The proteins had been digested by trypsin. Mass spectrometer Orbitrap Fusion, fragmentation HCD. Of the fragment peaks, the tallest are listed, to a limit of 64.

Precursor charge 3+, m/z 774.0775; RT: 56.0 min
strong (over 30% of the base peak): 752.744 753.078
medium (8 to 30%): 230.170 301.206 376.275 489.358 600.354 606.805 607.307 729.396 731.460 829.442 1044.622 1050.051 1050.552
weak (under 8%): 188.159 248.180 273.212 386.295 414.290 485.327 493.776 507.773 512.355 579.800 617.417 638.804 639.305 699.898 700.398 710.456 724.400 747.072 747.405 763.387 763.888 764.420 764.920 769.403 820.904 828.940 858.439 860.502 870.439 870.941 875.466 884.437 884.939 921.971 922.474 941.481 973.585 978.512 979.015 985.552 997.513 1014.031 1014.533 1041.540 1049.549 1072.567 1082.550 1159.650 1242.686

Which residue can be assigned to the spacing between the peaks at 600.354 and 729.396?
Delta = 129.042; match: glutamate (E) (residue mass 129.043).

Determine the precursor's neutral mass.
Result 2319.211 Da; calc: (m/z − 1.00728) × 3.

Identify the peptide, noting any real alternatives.
(tmt)-ALADEERM(ox)DALENQLK(tmt)
Confidence in the match: very high

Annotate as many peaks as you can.
752.744 -> precursor-CH4SO^3, 230.170 -> tag ion, 600.354 -> b4, 376.275 -> y1, 729.396 -> b5, 301.206 -> b1, 731.460 -> y4, 489.358 -> y2, 1044.622 -> y7, 414.290 -> b2, 858.439 -> b6, 860.502 -> y5, 1014.533 -> b7, 273.212 -> a1, 485.327 -> b3, 617.417 -> y3, 507.773 -> b7^2, 997.513 -> b7-NH3, 973.585 -> y6, 639.305 -> b9^2+i, 1159.650 -> y8, 1242.686 -> y9-CH4SO, 386.295 -> a2, 638.804 -> b9^2

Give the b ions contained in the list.
b1, b2, b3, b4, b5, b6, b7 and b9.

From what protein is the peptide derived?
Tropomyosin-1, isoforms 33/34 (Tm1, P49455), residues 134 to 149; it is shared, with other genes numbering 2.

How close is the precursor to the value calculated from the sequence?
Theoretical m/z 774.0788; mass error -1.7 ppm.

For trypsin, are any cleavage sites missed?
Missed sites: 1, after R7.